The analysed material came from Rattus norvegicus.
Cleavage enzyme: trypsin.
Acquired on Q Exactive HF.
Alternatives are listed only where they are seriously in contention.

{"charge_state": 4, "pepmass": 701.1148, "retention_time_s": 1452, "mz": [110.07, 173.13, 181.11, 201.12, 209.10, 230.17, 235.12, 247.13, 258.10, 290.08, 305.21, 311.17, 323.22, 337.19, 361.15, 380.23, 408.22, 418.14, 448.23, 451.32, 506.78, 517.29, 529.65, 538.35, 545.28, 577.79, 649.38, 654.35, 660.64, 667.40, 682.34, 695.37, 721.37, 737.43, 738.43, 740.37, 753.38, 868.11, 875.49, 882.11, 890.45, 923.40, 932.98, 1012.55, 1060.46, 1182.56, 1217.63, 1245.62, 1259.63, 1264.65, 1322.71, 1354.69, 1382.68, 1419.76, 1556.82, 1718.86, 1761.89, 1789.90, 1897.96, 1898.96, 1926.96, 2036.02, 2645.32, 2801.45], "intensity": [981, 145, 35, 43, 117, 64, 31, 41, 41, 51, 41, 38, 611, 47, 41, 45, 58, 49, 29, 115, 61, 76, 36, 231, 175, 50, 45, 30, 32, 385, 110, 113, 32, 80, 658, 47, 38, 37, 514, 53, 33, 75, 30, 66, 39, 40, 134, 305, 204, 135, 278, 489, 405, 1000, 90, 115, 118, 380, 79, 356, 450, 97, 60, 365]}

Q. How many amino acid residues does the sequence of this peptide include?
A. It contains 20 residues.

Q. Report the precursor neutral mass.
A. 2800.430 Da, where the mass equals 4 times (m/z − 1.00728).

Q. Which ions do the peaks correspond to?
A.
451.32,y1 +K[TMTpro]
538.35,y2 +S
667.40,y3 +E
738.43,y4 +A
875.49,y5 +H
1012.55,y6 +H
506.78,y6(2+)
1322.71,y10
1419.76,y11 +P
1556.82,y12 +H
1245.62,b8
1382.68,b9 +H
740.37,b10(2+) +P
1718.86,b13 +PAA
1789.90,b14 +A
1926.96,b15 +H
649.38,y3-H2O
1217.63,a8
1354.69,a9
1898.96,a15
2801.45,precursor
181.11,int. AH-CO
209.10,int. AH
235.12,int. HP
290.08,int. C[Carbamidomethyl]E
311.17,int. PAAA
337.19,int. PPAA
408.22,int. PPAAA
418.14,int. C[Carbamidomethyl]EQ
448.23,int. PAAAH
545.28,int. PPAAAH
110.07,immonium H
305.21,cleaved tag

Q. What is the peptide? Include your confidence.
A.
* [TMTpro]-SLC[Carbamidomethyl]EQVSHHPPAAAHHAESK[TMTpro] (0.99)

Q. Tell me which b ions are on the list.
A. b8, b9, b10, b13, b14 and b15.

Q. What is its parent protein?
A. Oxysterol-binding protein (Osbp, D4A9D8), residues 513 to 532.

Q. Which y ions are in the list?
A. y1, y2, y3, y4, y5, y6, y10, y11 and y12.